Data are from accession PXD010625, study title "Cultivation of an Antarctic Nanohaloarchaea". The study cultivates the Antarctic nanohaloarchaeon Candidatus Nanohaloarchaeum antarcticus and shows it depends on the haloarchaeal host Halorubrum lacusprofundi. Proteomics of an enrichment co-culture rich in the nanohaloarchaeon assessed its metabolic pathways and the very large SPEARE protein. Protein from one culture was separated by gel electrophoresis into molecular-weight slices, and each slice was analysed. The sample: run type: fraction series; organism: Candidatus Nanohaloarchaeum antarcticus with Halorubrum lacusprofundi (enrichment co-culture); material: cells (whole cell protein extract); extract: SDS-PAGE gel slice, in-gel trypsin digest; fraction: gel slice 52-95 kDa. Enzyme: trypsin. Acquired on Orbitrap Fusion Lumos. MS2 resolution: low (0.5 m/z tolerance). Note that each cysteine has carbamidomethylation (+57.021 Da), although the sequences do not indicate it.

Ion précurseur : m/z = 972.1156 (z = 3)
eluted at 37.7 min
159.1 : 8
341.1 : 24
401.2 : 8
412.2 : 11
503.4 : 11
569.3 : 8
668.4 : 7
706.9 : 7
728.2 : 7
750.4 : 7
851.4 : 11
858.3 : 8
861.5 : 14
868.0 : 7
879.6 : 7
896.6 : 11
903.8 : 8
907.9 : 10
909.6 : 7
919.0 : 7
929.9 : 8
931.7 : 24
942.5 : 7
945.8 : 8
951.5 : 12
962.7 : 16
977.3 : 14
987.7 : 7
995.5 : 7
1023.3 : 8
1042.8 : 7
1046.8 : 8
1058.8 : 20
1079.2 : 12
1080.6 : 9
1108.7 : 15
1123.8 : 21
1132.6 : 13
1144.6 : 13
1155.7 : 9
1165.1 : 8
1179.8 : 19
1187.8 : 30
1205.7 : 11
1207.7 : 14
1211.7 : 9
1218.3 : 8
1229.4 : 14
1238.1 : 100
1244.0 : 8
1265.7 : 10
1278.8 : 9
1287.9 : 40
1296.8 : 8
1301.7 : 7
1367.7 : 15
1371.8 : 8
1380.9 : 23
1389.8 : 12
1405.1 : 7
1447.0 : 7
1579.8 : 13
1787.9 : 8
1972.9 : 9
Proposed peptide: GPWVTQEYFARPDASEEGFEDGWLK
Estimated confidence: very high
Mods: none
Chemical formula: C134H184N32O42
Theoretical neutral mass: 2913.3246 Da
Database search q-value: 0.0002
Order not fixed by the main ion series: G1-P2, E7-Y8, P12-D13, S15-E16, G18-D21, G22-K25
Assigned peaks: 1238.1 y_21++; 1287.9 y_22++; 1187.8 y_20++; 341.1 b_3; 1380.9 y_23++; 1123.8 y_19++; 1179.8 b_10; 1367.7 y_12; 1108.7 b_9; 1229.4 y_21-H2O++; 977.3 y_17++; 1579.8 y_14; 951.5 y_8; 503.4 y_4; 1278.8 y_22-H2O++ or y_11-H2O; 1080.6 y_9; 903.8 y_16++; 1371.8 y_23-H2O++; 1296.8 y_11; 159.1 imm(W); 668.4 b_11++